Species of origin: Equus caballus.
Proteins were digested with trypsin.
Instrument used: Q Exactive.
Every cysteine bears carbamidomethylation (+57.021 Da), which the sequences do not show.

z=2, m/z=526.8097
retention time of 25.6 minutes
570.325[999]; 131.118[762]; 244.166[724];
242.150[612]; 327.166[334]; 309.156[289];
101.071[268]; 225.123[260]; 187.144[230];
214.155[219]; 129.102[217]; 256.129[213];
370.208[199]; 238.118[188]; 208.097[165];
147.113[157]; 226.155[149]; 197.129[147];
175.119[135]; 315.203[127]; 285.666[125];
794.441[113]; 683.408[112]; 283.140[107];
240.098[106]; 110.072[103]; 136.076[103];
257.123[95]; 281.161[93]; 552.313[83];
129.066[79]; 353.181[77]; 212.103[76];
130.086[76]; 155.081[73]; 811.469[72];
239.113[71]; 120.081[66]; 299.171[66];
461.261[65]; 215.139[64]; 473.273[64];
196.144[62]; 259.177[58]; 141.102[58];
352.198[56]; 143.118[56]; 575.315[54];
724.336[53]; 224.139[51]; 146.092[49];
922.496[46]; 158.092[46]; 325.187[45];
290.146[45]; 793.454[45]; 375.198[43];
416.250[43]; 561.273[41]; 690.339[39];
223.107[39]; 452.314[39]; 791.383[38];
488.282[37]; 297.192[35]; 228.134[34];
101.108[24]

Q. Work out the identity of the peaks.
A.
y1: 147.113
y2: 244.166
y3: 315.203
y4: 416.250
y5: 473.273
y6: 570.325
y6++: 285.666
y7: 683.408
y8: 811.469
b2: 242.150
b3: 370.208
y1-H2O: 129.102
y1-NH3: 130.086
y2-H2O: 226.155
y3-H2O: 297.192
y5-H2O++: 228.134
y6-H2O: 552.313
y8-H2O: 793.454
y8-NH3: 794.441
y9-NH3: 922.496
y9-H2O++: 461.261
b2-H2O: 224.139
b2-NH3: 225.123
b3-H2O: 352.198
b3-NH3: 353.181
a2: 214.155
internal PG: 155.081
internal PGT-H2O: 238.118
internal PGT: 256.129
internal QQ: 257.123
internal PGTA: 327.166
Imm-Q: 101.071
Imm-K: 101.108

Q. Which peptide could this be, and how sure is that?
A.
1) LQQIPGTAPK: 99%